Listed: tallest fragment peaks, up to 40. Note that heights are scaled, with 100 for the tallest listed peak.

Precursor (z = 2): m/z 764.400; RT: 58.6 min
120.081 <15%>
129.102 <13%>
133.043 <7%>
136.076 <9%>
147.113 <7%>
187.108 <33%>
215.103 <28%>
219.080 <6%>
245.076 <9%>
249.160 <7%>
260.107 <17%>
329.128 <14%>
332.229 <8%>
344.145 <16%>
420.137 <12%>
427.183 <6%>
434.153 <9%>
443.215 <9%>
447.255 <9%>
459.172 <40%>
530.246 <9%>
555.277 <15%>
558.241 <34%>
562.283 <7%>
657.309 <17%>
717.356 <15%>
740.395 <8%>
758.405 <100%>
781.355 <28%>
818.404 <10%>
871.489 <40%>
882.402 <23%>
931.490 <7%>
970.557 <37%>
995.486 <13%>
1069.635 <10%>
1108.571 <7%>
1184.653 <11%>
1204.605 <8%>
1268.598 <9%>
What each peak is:
129.102 → y1-H2O
147.113 → y1
187.108 → a2
215.103 → b2
245.076 → int(ED)
332.229 → y3
344.145 → b3
427.183 → int(PVDD)
443.215 → int(VEDV)
447.255 → y4
459.172 → b4
530.246 → a5
555.277 → int(PVDDK)
558.241 → b5
562.283 → y5
657.309 → b6
740.395 → y7-H2O
758.405 → y7
871.489 → y8
970.557 → y9
1069.635 → y10
1184.653 → y11
Assignment: DVEDVVIPVDDKGK
Est. probability: 0.99
Elemental formula: C66H110N16O25
Calculated mass: 1526.7828 Da
Cleavages seen: 10 of 13
Measured neutral mass: 1526.785 Da
Order not shown by the fragments: D1-V2, P8-V9, K12-G13

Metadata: The proteins had been digested by trypsin. Acquired with HCD fragmentation.